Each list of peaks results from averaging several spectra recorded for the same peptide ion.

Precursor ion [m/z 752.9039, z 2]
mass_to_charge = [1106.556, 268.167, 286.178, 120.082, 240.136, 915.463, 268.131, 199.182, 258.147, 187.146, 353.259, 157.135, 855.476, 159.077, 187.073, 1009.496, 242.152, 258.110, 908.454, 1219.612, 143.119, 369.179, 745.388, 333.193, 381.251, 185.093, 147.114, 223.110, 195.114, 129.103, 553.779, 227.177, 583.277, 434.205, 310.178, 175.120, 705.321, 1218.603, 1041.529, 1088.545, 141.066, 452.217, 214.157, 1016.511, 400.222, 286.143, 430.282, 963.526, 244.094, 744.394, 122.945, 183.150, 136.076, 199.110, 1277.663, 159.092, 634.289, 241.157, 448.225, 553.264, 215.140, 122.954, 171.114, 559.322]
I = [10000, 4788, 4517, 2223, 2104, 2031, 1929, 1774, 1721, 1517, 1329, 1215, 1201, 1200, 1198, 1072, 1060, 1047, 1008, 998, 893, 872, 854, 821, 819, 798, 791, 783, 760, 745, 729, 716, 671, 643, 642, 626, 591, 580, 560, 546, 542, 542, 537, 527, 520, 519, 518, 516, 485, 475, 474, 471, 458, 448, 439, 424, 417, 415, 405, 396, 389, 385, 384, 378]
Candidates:
#1 LATLPTYE[Carbamidomethyl]EAIAR (probable, 90%)
#2 LATLPTYEE[Carbamidomethyl]AIAR (outside chance, 10%)
Elemental formula: C67H109N17O22
Explained intensity: 44%
Bond coverage: 8 of 12
From protein: Large ribosomal subunit protein uL10 (rplJ, P0A7J3)
Protein positions: 126-138
Taxon: Escherichia coli
Stretches of unproven order: L1-T3, A10-A12
Labelled peaks under the best match:
136.076	immonium Y
157.135	a2+
171.114	int PT-CO
175.120	y1+
187.146	int TL-CO
199.110	int PT
215.140	int TL
268.167	b3-H2O+
286.178	b3+
381.251	b4-H2O+
430.282	y4+
553.779	y9++
559.322	y5+
744.394	p-NH3++
745.388	y6+
908.454	y7+
1009.496	y8+
1088.545	y9-H2O+
1106.556	y9+

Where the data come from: Organism: Escherichia coli. The method of fragmentation was HCD.